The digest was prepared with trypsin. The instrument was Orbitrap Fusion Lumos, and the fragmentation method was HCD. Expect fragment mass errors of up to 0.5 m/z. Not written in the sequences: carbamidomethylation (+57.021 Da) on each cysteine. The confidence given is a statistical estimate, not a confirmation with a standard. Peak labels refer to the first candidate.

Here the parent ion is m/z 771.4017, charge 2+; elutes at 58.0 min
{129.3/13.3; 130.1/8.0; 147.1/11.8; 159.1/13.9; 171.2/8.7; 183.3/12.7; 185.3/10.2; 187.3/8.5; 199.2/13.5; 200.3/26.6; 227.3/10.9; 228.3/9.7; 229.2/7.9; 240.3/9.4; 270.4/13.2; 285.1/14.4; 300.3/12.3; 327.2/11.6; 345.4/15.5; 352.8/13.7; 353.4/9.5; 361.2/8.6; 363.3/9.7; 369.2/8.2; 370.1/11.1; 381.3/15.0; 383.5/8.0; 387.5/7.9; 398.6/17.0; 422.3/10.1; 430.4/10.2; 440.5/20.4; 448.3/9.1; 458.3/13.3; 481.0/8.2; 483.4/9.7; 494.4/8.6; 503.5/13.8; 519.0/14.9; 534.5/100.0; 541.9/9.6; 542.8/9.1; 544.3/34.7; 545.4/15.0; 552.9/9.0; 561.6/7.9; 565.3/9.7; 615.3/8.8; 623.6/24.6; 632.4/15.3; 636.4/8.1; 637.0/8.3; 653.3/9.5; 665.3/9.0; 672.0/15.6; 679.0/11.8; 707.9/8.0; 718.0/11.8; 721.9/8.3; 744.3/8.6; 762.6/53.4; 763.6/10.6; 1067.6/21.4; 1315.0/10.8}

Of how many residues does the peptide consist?
14 residues in total.

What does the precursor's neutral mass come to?
1540.789 Da; that is (m/z − 1.00728) times 2.

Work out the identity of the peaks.
y1 147.1, immonium W 159.1, a2 200.3, b3 285.1, a4 370.1, b4-NH3 381.3, y8²⁺ 481.0, a5 483.4, b5-NH3 494.4, y4 544.3, y4 13C 545.4, b6-NH3 565.3, b7-NH3 636.4, b7 653.3, p-H2O²⁺ 762.6

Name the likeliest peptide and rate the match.
QVGLLAAGCQPWNK
Posterior probability: 0.85
Also possible: ANNTTYGLAAGLFTK - 0.10

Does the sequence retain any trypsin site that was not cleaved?
Zero.

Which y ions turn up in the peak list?
y1, y4 and y8.